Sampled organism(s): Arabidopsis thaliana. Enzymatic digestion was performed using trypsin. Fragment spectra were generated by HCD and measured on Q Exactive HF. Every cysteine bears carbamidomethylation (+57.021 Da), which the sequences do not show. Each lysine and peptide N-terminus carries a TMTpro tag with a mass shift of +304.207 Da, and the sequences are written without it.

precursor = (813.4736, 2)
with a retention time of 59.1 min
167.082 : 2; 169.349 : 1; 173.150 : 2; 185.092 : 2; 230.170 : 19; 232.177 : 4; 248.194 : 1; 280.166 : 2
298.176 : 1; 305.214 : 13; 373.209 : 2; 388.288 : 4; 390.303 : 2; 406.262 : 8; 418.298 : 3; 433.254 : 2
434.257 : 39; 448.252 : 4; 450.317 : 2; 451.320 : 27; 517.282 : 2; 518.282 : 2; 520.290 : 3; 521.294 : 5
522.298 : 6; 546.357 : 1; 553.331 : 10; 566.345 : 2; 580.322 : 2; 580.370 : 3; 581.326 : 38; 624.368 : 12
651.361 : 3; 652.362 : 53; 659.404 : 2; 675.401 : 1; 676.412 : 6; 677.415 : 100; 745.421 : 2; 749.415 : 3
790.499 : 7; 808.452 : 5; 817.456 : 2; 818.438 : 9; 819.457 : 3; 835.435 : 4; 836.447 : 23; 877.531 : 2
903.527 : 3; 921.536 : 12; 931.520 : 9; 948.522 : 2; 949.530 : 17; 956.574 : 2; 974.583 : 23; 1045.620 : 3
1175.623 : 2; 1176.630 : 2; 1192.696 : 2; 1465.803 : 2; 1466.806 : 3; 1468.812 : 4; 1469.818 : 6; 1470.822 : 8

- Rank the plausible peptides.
  - EFAPSIPEK 0.99

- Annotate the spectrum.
  y3 = 677.415; b3 = 652.362; b1 = 434.257; b2 = 581.326; y1 = 451.320; b5 = 836.447; y6 = 974.583; b6 = 949.530; intact tag = 305.214; a3 = 624.368; a6 = 921.536; a2 = 553.331; b5-H2O = 818.438; b6-H2O = 931.520; a1 = 406.262; y4 = 790.499; a5 = 808.452; y7 = 1045.620; b4 = 749.415; int. PSI-H2O = 280.166; y5 = 877.531; int. PS = 185.092; b8 iso1 = 1176.630; int. PS-H2O = 167.082; y8 = 1192.696; b8 = 1175.623; y3-H2O = 659.404; y6-H2O = 956.574; int. PSI = 298.176

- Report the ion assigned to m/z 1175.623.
  Peak at m/z 1175.623, assigned b8: the first 8 residues (EFAPSIPE), charge 1+.

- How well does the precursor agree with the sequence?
  By calculation the m/z is 813.4734, which means an error of +0.3 ppm.

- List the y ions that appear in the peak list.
  y1, y3, y4, y5, y6, y7 and y8.